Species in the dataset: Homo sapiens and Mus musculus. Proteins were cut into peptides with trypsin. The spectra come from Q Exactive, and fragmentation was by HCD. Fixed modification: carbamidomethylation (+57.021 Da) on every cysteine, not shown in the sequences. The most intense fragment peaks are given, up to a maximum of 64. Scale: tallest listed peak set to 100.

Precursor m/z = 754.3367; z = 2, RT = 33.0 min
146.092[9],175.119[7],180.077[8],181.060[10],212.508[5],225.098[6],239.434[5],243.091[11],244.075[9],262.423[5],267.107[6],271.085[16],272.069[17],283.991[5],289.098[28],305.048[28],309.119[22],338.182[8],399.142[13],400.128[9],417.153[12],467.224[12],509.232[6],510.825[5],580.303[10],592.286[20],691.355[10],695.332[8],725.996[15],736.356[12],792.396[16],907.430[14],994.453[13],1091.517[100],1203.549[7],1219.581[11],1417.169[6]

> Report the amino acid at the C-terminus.
R = arginine.

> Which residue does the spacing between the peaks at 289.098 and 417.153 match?
A residue mass of 128.059, that of glutamine (Q), matches the observed gap of 128.055.

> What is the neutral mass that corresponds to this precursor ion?
1506.659 Da, i.e. (m/z − 1.00728) × 2.

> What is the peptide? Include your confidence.
QCQPSDTVCASVR
Match confidence: 99%
Alternatives: n/a

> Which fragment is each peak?
y10 1091.517; b2 289.098; y5 592.286; b2-NH3 272.069; b2-H2O 271.085; y7 792.396; y8 907.430; y9 994.453; b3-H2O 399.142; b3 417.153; y11 1219.581; y6 691.355; b3-NH3 400.128; y1 175.119

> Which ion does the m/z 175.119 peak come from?
The ion y1 accounts for m/z 175.119: the last residue (R), charge 1+.

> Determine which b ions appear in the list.
b2 and b3.

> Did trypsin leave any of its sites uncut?
No site was missed.